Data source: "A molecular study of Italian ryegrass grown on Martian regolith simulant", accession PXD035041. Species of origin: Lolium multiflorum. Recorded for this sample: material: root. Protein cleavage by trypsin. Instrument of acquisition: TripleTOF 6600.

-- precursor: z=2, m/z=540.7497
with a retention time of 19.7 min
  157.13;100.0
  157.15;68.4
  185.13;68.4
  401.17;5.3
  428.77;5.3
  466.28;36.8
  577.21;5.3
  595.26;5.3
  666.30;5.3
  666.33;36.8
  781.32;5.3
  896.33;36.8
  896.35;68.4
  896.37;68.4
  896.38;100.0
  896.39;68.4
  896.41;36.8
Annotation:
595.26,y5
666.30,y6 +A
781.32,y7 +D
896.37,y8 +D
185.13,b2 +AI
157.13,a2
Candidate sequences: {"AIDDAEGM(diox)VK": "long shot, 35%"}
Neutral mass: 1079.485 Da